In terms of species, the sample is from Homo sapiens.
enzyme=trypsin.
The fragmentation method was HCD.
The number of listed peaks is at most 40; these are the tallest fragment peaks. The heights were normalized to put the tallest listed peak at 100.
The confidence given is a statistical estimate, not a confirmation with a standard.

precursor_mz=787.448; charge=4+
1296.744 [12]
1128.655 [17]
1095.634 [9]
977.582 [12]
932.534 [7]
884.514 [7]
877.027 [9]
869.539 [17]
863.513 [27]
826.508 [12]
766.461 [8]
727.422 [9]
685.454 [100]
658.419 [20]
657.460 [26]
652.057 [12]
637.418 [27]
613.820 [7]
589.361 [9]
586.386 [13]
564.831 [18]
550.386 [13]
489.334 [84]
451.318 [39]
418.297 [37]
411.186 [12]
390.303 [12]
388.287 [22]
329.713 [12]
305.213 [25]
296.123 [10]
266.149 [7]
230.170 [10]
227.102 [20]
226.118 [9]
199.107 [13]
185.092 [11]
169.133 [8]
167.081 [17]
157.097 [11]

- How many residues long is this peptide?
  Peptide length = 21 residues.

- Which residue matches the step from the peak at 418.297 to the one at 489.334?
  The residue mass of alanine (A) is 71.037, which matches the gap of 71.037.

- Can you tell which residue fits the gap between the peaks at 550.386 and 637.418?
  The gap equals 87.032 and corresponds to serine (S), which has a residue mass of 87.032.

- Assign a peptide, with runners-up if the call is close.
  1) [TMTpro]-LAPVPSPEPQK[TMTpro]PAPVS[Phospho]PESVK[TMTpro]: confident

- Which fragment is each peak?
  157.097  PS-CO internal
167.081  PS-H2O internal
185.092  PS internal
199.107  PE-CO internal
226.118  PQ internal
227.102  PE internal
266.149  PAP internal
305.213  tag ion
390.303  a1
411.186  PSPE internal
418.297  b1
451.318  y1
489.334  b2
550.386  y2
564.831  y8-H3PO4++
586.386  b3
613.820  y8++
637.418  y3
657.460  a4
658.419  PQK[TMTpro] internal
685.454  b4
766.461  y4
826.508  PQK[TMTpro]PA internal
863.513  y5
869.539  b6
877.027  b11++
884.514  PEPQK[TMTpro] internal
932.534  y6-H3PO4
977.582  y13-H3PO4++
1095.634  b8
1128.655  y8-H3PO4
1296.744  y10-H3PO4

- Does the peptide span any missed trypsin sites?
  The peptide contains none.

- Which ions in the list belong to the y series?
  y1, y2, y3, y4, y5 and y8.

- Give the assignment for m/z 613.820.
  Peak m/z 613.820 -> y8++: the last 8 residues (PVSPESVK), charge 2+.